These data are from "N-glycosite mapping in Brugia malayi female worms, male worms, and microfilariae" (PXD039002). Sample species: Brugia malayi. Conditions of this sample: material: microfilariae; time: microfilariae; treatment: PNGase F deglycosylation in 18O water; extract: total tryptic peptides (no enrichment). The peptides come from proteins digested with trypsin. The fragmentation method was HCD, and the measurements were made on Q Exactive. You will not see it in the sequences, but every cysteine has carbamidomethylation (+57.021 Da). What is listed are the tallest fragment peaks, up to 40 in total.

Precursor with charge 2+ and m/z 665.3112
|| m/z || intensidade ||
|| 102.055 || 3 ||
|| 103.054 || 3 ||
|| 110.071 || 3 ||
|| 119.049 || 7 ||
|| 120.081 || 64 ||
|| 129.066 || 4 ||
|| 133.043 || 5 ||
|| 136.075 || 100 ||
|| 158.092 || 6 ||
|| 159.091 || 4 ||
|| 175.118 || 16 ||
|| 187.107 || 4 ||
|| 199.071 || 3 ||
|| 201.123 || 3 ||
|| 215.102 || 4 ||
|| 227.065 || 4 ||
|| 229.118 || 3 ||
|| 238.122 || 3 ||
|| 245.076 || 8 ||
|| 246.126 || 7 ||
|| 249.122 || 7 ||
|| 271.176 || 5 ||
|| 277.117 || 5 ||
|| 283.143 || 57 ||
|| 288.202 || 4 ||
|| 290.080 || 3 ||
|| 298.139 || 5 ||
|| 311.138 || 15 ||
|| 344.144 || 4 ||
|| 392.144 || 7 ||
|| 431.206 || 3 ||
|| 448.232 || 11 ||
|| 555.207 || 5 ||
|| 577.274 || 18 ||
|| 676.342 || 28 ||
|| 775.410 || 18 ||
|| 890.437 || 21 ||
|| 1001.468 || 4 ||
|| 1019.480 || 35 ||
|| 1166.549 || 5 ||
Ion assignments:
ion	m/z
y1	175.118
y2	288.202
y3	448.232
y4	577.274
y5	676.342
y6	775.410
y7	890.437
y8	1019.480
y9	1166.549
b2	311.138
b4	555.207
y1-NH3	158.092
y2-NH3	271.176
y3-NH3	431.206
y8-H2O	1001.468
a2	283.143
DV-CO internal	187.107
VE-CO internal	201.123
DV internal	215.102
ED-H2O internal	227.065
VE internal	229.118
ED internal	245.076
FE-CO internal	249.122
FE internal	277.117
EC internal	290.080
EDV internal	344.144
FED internal	392.144
imm(E)	102.055
imm(F)	120.081
imm(C(cam))	133.043
imm(Y)	136.075
Shortlist:
#1 YFEDVVECLR (almost certain, 99%)
Mods: only the fixed ones
Chemical formula: C59H88N14O19S
Theoretical neutral mass: 1328.6071 Da
Explained intensity: 92%
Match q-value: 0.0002
Observed mass: 1328.608 Da
Stretches of unproven order: none